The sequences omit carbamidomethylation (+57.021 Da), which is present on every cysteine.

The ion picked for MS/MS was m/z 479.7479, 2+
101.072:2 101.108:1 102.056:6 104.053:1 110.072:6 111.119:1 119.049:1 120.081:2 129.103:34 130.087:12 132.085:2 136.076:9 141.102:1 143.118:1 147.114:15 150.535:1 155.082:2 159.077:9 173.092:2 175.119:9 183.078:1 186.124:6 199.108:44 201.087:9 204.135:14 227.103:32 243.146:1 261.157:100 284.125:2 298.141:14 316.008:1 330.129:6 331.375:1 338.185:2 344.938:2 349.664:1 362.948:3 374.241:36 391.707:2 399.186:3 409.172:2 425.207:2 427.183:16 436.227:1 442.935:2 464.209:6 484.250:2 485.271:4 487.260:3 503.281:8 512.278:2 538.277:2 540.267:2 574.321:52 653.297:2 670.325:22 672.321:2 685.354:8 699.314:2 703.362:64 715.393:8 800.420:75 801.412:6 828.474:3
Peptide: SAPEAELGGK
P(correct): 0.99
Alternative assignments: none
Modified residues: none; Chemical formula: C40H67N11O16; Precursor error: +4.7 ppm; Explained intensity: 83%; Bond coverage: 9 of 9; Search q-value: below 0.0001; Observed mass: 957.481 Da; Residues the ladder does not order: none
Peak annotations: 147.114 = y1, 204.135 = y2, 261.157 = y3, 374.241 = y4, 503.281 = y5, 574.321 = y6, 703.362 = y7, 800.420 = y8, 436.227 = y9++, 159.077 = b2, 129.103 = y1-H2O, 130.087 = y1-NH3, 186.124 = y2-H2O, 243.146 = y3-H2O, 485.271 = y5-H2O, 685.354 = y7-H2O, 391.707 = y8-H2O++, 173.092 = int(EA-CO), 183.078 = int(EA-H2O), 199.108 = int(PE-CO), 201.087 = int(EA), 227.103 = int(PE), 298.141 = int(APE), 330.129 = int(EAE), 427.183 = int(PEAE), 540.267 = int(PEAEL), 101.108 = imm. K, 102.056 = imm. E

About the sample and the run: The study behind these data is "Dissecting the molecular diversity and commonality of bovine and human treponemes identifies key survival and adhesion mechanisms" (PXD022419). Experimental condition: material: cell pellet. The proteins were cleaved with trypsin. Source instrument: Q Exactive.